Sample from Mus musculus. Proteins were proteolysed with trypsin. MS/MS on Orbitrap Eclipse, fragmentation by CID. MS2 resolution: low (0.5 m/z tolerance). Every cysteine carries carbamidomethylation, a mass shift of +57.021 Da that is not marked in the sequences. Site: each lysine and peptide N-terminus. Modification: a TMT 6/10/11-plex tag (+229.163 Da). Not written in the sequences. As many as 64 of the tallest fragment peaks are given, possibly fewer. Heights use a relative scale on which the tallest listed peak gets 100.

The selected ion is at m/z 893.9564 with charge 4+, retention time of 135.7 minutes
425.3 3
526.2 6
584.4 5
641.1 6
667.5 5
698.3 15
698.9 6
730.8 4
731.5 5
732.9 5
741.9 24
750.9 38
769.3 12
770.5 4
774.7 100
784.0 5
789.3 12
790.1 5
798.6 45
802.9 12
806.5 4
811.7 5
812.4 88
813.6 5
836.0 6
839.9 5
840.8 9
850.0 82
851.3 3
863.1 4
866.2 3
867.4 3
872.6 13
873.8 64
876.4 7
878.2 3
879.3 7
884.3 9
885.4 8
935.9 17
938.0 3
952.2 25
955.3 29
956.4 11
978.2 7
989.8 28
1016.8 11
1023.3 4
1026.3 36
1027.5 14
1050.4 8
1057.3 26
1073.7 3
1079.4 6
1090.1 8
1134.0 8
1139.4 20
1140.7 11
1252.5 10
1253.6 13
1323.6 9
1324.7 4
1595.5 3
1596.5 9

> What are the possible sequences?
DGTRDYTEIDSIPPLPLHALLAADQDTSYR
Estimated confidence: high

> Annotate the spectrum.
774.7 [b19^3] | 812.4 [b20^3] | 850.0 [b21^3] | 873.8 [b22^3] | 798.6 [b12^2] | 750.9 [b18^3] | 1026.3 [y9] | 955.3 [y8] | 989.8 [y18^2] | 1057.3 [b17^2] | 952.2 [b15^2] | 741.9 [b11^2] | 1139.4 [y10] | 698.3 [b10^2] | 1027.5 [y9+i] | 789.3 [b12-H2O^2] | 769.3 [y6] | 802.9 [y22^3] | 1016.8 [b26^3] | 956.4 [y8+i] | 1252.5 [y11] | 884.3 [y7] | 1323.6 [y12] | 526.2 [y4] | 641.1 [y5] | 836.0 [y15^2] | 584.4 [b8^2] | 1324.7 [y12+i] | 730.8 [y13^2] | 866.2 [y7-H2O]

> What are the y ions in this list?
y4, y5, y6, y7, y8, y9, y10, y11, y12, y13, y15, y18 and y22.

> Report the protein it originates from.
DmX-like protein 2 (Dmxl2, Q8BPN8), residues 1414 to 1443.